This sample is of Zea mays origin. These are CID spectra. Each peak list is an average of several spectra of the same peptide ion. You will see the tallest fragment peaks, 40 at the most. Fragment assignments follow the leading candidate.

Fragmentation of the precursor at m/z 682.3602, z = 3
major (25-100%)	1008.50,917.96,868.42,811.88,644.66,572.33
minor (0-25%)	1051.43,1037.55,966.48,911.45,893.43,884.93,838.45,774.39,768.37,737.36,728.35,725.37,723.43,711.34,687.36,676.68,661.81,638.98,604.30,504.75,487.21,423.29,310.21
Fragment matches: y5 572.33; y6 687.36; y7 774.39; y8 911.45; y9 1008.50; y9++ 504.75; y11++ 604.30; y12++ 661.81; y13++ 711.34; y14++ 768.37; y15++ 811.88; y16++ 868.42; y17++ 917.96; y18++ 966.48; y18+++ 644.66; b3 310.21; b4 423.29; b7 723.43; b8 838.45; b10 1037.55; b14++ 737.36; b17++ 893.43; b14-H2O++ 728.35; precursor-NH3+++ 676.68
Sequences that fit:
1. IPVISNVDAQPHSDPNTIK (confidence 99%)
Calculated mass: 2044.0589 Da; Explained intensity: 94%; Backbone bonds with an ion: 14 of 18; Order not fixed by the main ion series: A9-Q10, P15-T17, I18-K19